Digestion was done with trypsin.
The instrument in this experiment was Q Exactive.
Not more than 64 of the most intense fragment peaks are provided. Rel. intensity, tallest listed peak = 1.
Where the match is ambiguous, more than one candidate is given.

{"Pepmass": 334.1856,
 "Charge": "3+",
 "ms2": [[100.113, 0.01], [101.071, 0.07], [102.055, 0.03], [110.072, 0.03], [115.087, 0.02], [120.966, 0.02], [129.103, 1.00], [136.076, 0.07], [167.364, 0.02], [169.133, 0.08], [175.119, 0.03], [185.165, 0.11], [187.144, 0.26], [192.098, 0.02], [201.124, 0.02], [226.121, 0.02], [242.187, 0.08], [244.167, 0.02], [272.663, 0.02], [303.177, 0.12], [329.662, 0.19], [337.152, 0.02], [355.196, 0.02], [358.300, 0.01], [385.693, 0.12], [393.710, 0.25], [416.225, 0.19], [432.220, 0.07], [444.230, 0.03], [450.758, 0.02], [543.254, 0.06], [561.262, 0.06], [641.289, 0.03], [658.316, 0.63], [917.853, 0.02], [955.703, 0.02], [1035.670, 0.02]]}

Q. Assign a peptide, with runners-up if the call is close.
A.
1. TLKPEEQR - confident, 99%

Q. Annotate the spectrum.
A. 101.07 = imm. Q; 102.06 = imm. E; 175.12 = y1+; 187.14 = a2+; 242.19 = internal LK; 303.18 = y2+; 329.66 = y5++; 355.20 = internal KPE; 393.71 = y6++; 432.22 = y3+; 543.25 = y4-H2O+; 561.26 = y4+; 641.29 = y5-NH3+; 658.32 = y5+